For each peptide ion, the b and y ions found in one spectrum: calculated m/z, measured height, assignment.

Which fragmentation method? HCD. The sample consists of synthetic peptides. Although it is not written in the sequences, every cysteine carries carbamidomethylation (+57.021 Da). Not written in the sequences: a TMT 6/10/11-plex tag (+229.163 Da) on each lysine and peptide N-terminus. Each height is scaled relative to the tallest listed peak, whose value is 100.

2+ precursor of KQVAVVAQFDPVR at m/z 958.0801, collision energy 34
- 175.119 (13%) = y1
- 371.240 (100%) = y3
- 542.368 (3%) = b6 2+
- 577.887 (4%) = b7 2+
- 587.428 (13%) = b1
- 641.916 (6%) = b8 2+
- 715.487 (8%) = b2
- 772.964 (10%) = b10 2+
- 814.555 (7%) = b3
- 832.431 (2%) = y7
- 871.024 (3%) = b12 2+
- 885.592 (7%) = b4
- 931.500 (3%) = y8
- 984.661 (10%) = b5
- 1083.729 (8%) = b6
- 1101.605 (4%) = y10
- 1154.766 (5%) = b7
- 1282.825 (3%) = b8
- 1328.732 (5%) = y12
- 1544.920 (11%) = b10

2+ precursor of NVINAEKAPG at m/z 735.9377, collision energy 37
- 173.092 (17%) = y2
- 344.213 (74%) = b1
- 443.282 (84%) = b2
- 556.366 (41%) = b3
- 601.387 (44%) = y4
- 614.377 (100%) = b7 2+
- 649.895 (73%) = b8 2+
- 670.409 (39%) = b4
- 730.430 (17%) = y5
- 741.446 (33%) = b5
- 801.467 (17%) = y6
- 870.488 (55%) = b6
- 915.510 (38%) = y7
- 1028.594 (28%) = y8
- 1127.662 (20%) = y9

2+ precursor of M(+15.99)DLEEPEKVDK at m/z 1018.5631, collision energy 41
- 376.276 (100%) = y1
- 377.206 (4%) = b1
- 491.303 (21%) = y2
- 492.233 (11%) = b2
- 587.366 (22%) = y6 2+
- 590.371 (17%) = y3
- 605.317 (2%) = b3
- 651.887 (5%) = y7 2+
- 716.408 (2%) = y8 2+
- 734.359 (4%) = b4
- 772.950 (8%) = y9 2+
- 830.464 (3%) = y10 2+
- 863.402 (3%) = b5
- 947.629 (17%) = y4
- 1076.672 (3%) = y5
- 1173.724 (48%) = y6
- 1302.767 (9%) = y7
- 1431.810 (6%) = y8
- 1544.894 (6%) = y9
- 1659.921 (3%) = y10

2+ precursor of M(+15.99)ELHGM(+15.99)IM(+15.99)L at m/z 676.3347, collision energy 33
- 279.137 (33%) = y2
- 377.206 (2%) = b1
- 378.699 (9%) = b4 2+
- 392.221 (15%) = y3
- 407.210 (31%) = b5 2+
- 480.728 (100%) = b6 2+
- 506.248 (11%) = b2
- 537.270 (55%) = b7 2+
- 539.257 (2%) = y4
- 596.278 (4%) = y5
- 610.787 (43%) = b8 2+
- 619.332 (18%) = b3
- 733.337 (4%) = y6
- 756.391 (26%) = b4
- 813.413 (9%) = b5
- 846.421 (3%) = y7
- 960.448 (6%) = b6
- 1073.532 (3%) = b7

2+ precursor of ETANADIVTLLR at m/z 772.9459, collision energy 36
- 175.119 (45%) = y1
- 288.203 (6%) = y2
- 359.213 (39%) = b1
- 401.287 (6%) = y3
- 460.260 (18%) = b2
- 502.335 (6%) = y4
- 531.298 (15%) = b3
- 601.403 (6%) = y5
- 645.341 (18%) = b4
- 714.487 (73%) = y6
- 716.378 (9%) = b5
- 829.514 (6%) = y7
- 831.405 (100%) = b6
- 900.551 (6%) = y8
- 944.489 (30%) = b7
- 1014.594 (12%) = y9
- 1043.557 (15%) = b8
- 1085.631 (15%) = y10
- 1144.605 (9%) = b9
- 1186.679 (30%) = y11
- 1257.689 (3%) = b10
- 1370.773 (6%) = b11

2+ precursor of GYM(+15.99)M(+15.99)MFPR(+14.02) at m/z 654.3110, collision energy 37
- 189.135 (100%) = y1
- 286.187 (49%) = y2
- 287.192 (59%) = b1
- 433.256 (18%) = y3
- 450.255 (52%) = b2
- 564.296 (31%) = y4
- 597.290 (31%) = b3
- 744.326 (18%) = b4
- 875.366 (17%) = b5

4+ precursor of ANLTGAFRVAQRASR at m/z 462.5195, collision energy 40
- 175.119 (19%) = y1
- 245.148 (1%) = y4 2+
- 262.151 (6%) = y2
- 301.207 (21%) = b1
- 315.190 (2%) = y8 3+
- 333.188 (9%) = y3
- 344.696 (4%) = y6 2+
- 364.212 (2%) = y9 3+
- 387.892 (1%) = y10 3+
- 394.230 (8%) = y7 2+
- 406.899 (2%) = y11 3+
- 415.250 (100%) = b2
- 440.581 (2%) = y12 3+
- 478.276 (3%) = y13 3+
- 505.630 (1%) = b12 3+
- 516.290 (8%) = y14 3+
- 528.334 (24%) = b3
- 530.809 (2%) = b8 2+
- 558.320 (3%) = b14 3+
- 581.334 (2%) = y10 2+
- 609.844 (6%) = y11 2+
- 615.861 (2%) = b10 2+
- 629.382 (4%) = b4
- 660.368 (8%) = y12 2+
- 679.891 (1%) = b11 2+
- 686.403 (7%) = b5
- 716.910 (3%) = y13 2+
- 757.441 (3%) = b6
- 773.932 (4%) = y14 2+
- 787.453 (1%) = y7

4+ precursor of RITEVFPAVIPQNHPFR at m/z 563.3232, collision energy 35
- 175.119 (11%) = y1
- 278.653 (2%) = y4 2+
- 322.187 (1%) = y2
- 365.226 (9%) = b4 2+
- 386.271 (1%) = b1
- 414.761 (8%) = b5 2+
- 419.240 (21%) = y3
- 448.230 (24%) = y7 2+
- 488.295 (41%) = b6 2+
- 504.772 (1%) = y8 2+
- 536.821 (28%) = b7 2+
- 556.299 (8%) = y4
- 572.340 (100%) = b8 2+
- 621.874 (40%) = b9 2+
- 638.352 (2%) = y11 2+
- 670.342 (14%) = y5
- 678.416 (7%) = b10 2+
- 729.446 (4%) = b4
- 798.401 (10%) = y6
- 828.514 (6%) = b5
- 895.453 (70%) = y7
- 975.582 (14%) = b6
- 1008.537 (3%) = y8
- 1143.672 (14%) = b8
- 1242.741 (6%) = b9
- 1355.825 (1%) = b10

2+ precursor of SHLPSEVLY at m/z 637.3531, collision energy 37
- 182.081 (6%) = y1
- 295.165 (6%) = y2
- 317.202 (7%) = b1
- 332.703 (7%) = b4 2+
- 376.219 (18%) = b5 2+
- 440.740 (41%) = b6 2+
- 454.261 (58%) = b2
- 490.274 (5%) = b7 2+
- 567.345 (100%) = b3
- 751.430 (5%) = b5
- 880.473 (26%) = b6
- 979.541 (5%) = b7

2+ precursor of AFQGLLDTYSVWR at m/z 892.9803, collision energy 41
- 175.119 (80%) = y1
- 301.207 (96%) = b1
- 361.198 (23%) = y2
- 448.276 (45%) = b2
- 460.267 (10%) = y3
- 547.299 (11%) = y4
- 576.334 (39%) = b3
- 633.356 (71%) = b4
- 710.362 (12%) = y5
- 746.440 (63%) = b5
- 811.410 (100%) = y6
- 859.524 (23%) = b6
- 926.437 (12%) = y7
- 974.551 (46%) = b7
- 1039.521 (9%) = y8
- 1075.599 (12%) = b8
- 1152.605 (4%) = y9
- 1209.626 (16%) = y10
- 1238.662 (4%) = b9
- 1325.694 (4%) = b10
- 1337.685 (8%) = y11
- 1484.753 (9%) = y12
- 1610.842 (5%) = b12

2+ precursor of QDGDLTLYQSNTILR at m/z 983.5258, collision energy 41
- 175.119 (75%) = y1
- 288.203 (14%) = y2
- 358.229 (41%) = b1
- 401.287 (18%) = y3
- 473.256 (71%) = b2
- 502.335 (11%) = y4
- 530.277 (9%) = b3
- 616.378 (8%) = y5
- 645.304 (100%) = b4
- 703.410 (12%) = y6
- 758.388 (25%) = b5
- 831.468 (12%) = y7
- 859.436 (41%) = b6
- 972.520 (32%) = b7
- 994.532 (11%) = y8
- 1107.616 (13%) = y9
- 1135.583 (11%) = b8
- 1208.663 (7%) = y10
- 1263.642 (4%) = b9
- 1321.747 (18%) = y11
- 1493.796 (11%) = y13
- 1608.823 (1%) = y14

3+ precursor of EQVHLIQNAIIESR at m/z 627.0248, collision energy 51
- 175.119 (11%) = y1
- 262.151 (18%) = y2
- 359.213 (35%) = b1
- 362.203 (11%) = b4 2+
- 391.194 (2%) = y3
- 418.745 (2%) = b5 2+
- 487.271 (100%) = b2
- 504.278 (4%) = y4
- 586.340 (51%) = b3
- 617.362 (2%) = y5
- 688.399 (2%) = y6
- 723.399 (6%) = b4
- 802.442 (2%) = y7
- 930.500 (1%) = y8